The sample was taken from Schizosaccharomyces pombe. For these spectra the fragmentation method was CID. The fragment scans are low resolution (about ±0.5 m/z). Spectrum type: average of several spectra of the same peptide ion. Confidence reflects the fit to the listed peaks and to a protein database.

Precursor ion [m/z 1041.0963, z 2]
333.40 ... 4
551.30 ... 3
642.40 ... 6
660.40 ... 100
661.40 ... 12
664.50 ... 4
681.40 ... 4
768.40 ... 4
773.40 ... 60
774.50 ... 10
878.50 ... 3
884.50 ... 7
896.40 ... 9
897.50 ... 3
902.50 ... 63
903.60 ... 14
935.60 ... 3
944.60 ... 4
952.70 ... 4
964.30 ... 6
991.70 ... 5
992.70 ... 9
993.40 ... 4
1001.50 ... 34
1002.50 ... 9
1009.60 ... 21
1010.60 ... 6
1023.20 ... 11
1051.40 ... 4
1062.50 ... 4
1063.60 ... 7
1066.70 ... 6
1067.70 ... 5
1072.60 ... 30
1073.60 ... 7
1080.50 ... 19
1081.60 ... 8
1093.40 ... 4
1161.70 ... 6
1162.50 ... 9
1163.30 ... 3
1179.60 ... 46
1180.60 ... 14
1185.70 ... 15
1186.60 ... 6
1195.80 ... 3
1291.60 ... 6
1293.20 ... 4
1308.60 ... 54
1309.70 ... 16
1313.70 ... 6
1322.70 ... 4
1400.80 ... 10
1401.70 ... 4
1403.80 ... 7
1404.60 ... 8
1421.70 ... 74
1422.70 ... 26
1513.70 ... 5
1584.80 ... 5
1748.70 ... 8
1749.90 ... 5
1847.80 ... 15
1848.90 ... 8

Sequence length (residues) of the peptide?
20 residues.

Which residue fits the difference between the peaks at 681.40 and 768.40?
The two peaks differ by 87.00; this matches serine (S), residue mass 87.03.

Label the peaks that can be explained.
333.40 is y3; 660.40 is y6; 773.40 is y7; 902.50 is y8; 1001.50 is y9; 1072.60 is y10; 1185.70 is y11; 1313.70 is y12; 1400.80 is y13; 1513.70 is y14; 1584.80 is y15; 681.40 is b7; 768.40 is b8; 896.40 is b9; 1009.60 is b10; 1080.50 is b11; 1179.60 is b12; 1308.60 is b13; 1421.70 is b14; 1748.70 is b17; 1847.80 is b18; 642.40 is y6-H2O; 884.50 is y8-H2O; 551.30 is b6-NH3; 664.50 is b7-NH3; 878.50 is b9-H2O; 991.70 is b10-H2O; 992.70 is b10-NH3; 1062.50 is b11-H2O; 1063.60 is b11-NH3; 1161.70 is b12-H2O; 1162.50 is b12-NH3; 1291.60 is b13-NH3; 1403.80 is b14-H2O; 1404.60 is b14-NH3; 661.40 is y6+i; 774.50 is y7+i; 897.50 is b9+i; 903.60 is y8+i; 1002.50 is y9+i; 1010.60 is b10+i; 1073.60 is y10+i; 1081.60 is b11+i; 1163.30 is b12-NH3+i; 1180.60 is b12+i; 1186.60 is y11+i; 1309.70 is b13+i; 1401.70 is y13+i; 1422.70 is b14+i; 1848.90 is b18+i

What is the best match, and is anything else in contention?
QAALLALSQIAVEIPTEVSK 99%

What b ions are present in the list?
b7, b8, b9, b10, b11, b12, b13, b14, b17 and b18.

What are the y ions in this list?
y3, y6, y7, y8, y9, y10, y11, y12, y13, y14 and y15.

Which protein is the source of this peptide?
Probable importin subunit beta-4 (kap123, O60100), residues 401 to 420.